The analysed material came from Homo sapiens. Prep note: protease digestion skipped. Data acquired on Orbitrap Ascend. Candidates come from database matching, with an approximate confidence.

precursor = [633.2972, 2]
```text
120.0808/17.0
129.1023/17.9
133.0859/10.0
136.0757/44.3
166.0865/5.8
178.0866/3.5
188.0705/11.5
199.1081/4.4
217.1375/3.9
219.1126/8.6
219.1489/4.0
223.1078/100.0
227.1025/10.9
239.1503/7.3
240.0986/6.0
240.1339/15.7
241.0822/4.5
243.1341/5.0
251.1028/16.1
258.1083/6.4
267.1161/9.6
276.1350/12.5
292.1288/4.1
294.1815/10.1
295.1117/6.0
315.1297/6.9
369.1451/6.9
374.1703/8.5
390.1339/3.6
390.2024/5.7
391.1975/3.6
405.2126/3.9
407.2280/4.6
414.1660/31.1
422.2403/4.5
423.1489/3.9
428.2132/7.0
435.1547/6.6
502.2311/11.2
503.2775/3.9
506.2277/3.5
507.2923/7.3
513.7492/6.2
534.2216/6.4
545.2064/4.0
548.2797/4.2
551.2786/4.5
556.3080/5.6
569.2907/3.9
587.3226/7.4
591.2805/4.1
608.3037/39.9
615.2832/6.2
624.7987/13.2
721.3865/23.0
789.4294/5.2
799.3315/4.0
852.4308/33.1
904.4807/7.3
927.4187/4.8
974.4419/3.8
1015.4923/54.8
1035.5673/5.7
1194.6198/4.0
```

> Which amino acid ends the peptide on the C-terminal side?
Phenylalanine, F.

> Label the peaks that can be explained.
166.0865 [y1+]; 294.1815 [y2+]; 422.2403 [y3+]; 551.2786 [y4+]; 608.3037 [y5+]; 721.3865 [y6+]; 852.4308 [y7+]; 1015.4923 [y8+]; 251.1028 [b2+]; 414.1660 [b3+]; 545.2064 [b4+]; 405.2126 [y3-NH3+]; 591.2805 [y5-NH3+]; 223.1078 [a2+]; 240.0986 [internal-EQ-H2O]; 258.1083 [internal-EQ]; 267.1161 [internal-YM-CO]; 295.1117 [internal-YM]; 315.1297 [internal-GEQ]; 428.2132 [internal-IGEQ]; 120.0808 [F immonium]; 136.0757 [Y immonium]

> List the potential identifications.
SYYMIGEQKF
Conf.: secure

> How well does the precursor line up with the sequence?
That is an error of 0.0 ppm, since the calculated m/z is 633.2972.

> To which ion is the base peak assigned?
What appears at m/z 223.1078 is a2+, namely the first 2 residues (SY), charge 1+, minus CO.